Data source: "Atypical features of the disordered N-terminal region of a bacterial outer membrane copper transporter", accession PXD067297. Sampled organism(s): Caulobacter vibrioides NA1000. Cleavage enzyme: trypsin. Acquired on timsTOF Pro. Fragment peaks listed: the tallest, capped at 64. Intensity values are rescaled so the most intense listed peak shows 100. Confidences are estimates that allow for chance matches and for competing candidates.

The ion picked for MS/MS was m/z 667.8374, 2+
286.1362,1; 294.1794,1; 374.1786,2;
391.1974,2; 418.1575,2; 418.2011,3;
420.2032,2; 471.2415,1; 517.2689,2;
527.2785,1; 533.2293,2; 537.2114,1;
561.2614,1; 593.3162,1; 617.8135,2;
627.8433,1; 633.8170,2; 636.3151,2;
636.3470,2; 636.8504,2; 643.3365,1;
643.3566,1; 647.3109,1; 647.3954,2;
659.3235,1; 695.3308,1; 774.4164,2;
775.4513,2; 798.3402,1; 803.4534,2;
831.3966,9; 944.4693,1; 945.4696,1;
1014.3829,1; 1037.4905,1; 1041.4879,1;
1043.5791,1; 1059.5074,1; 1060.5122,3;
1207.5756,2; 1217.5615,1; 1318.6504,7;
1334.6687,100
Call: KFDLGQIDADGR
Conf.: 90%
PTMs: none
Theoretical neutral mass: 1333.6626 Da
Mass error: -1.8 ppm
Share of listed intensity explained: 68%
Backbone bonds with an ion: 5 of 11
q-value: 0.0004
Protein match: DnaJ-class molecular chaperone (CCNA_02860, A0A0H3CBN0)
Observed mass: 1333.660 Da
Order not shown by the fragments: K1-F2, G5-I7, A9-R12
What each peak is:
| m/z | ion |
|---|---|
| 391.1974 | b3 |
| 418.2011 | y4 |
| 533.2293 | y5 |
| 659.3235 | parent-17^2 |
| 831.3966 | y8 |
| 944.4693 | y9 |
| 1041.4879 | y10-18 |
| 1059.5074 | y10 |
| 1334.6687 | parent |